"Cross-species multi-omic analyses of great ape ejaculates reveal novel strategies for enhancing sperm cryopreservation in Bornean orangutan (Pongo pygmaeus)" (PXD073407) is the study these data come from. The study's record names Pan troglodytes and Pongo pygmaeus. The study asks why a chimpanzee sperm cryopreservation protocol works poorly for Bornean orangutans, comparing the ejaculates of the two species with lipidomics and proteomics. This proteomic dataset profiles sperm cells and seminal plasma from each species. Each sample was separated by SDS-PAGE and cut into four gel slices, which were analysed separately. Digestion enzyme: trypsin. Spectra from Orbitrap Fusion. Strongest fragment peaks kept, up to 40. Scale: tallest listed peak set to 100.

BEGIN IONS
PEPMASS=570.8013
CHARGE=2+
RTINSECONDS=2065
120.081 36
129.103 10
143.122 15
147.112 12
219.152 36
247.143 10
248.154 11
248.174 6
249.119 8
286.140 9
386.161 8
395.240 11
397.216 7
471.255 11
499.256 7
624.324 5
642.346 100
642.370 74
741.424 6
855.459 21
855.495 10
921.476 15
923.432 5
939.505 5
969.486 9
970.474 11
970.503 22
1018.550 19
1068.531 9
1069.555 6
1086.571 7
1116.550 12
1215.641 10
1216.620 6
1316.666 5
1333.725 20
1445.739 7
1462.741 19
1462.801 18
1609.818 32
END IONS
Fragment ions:
mz,ion
642.346,y6
741.424,y7 +V
855.459,y9 +GG
970.503,y10 +D
286.140,b3 +GLD
499.256,b6 +GGV
471.255,a6
Possible identities:
  GLDGGVPEAIGR (confidence 0.90)
Modifications: none
Formula: C48H81N15O17
Calculated mass: 1139.5935 Da
Organism: Pan troglodytes
Precursor neutral mass: 1139.588 Da
Order taken from the database: G1-L2, P7-R12